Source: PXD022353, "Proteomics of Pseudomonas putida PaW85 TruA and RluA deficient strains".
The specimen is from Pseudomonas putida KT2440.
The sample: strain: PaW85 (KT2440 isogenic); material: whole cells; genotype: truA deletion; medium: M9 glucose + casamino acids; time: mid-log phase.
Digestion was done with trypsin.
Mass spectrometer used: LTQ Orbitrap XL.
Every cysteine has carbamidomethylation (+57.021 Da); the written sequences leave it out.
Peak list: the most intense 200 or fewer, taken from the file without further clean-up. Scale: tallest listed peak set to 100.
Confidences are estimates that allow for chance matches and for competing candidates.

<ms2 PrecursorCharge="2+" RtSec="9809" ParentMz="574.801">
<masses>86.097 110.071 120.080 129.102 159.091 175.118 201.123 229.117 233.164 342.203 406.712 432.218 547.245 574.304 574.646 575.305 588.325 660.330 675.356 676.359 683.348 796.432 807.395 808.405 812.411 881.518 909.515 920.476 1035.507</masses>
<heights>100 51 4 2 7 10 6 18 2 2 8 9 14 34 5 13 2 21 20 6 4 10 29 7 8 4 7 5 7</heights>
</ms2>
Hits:
* IDIFLDAEGR	99%
Elemental formula: C51H81N13O17; Theoretical neutral mass: 1147.5873 Da; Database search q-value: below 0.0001; From protein: Acetyl-coenzyme A carboxylase carboxyl transferase subunit beta (accD, Q88LD9); Location: 65-74; Taxon: Pseudomonas putida; Order not fixed by the main ion series: A7-G9
Peak annotations: 175.118 y_1, 432.218 y_4, 547.245 y_5, 660.330 y_6, 807.395 y_7, 920.476 y_8, 1035.507 y_9, 229.117 b_2, 342.203 b_3, 201.123 a_2, 86.097 imm(L/I), 120.080 imm(F), 808.405 y_7 isotope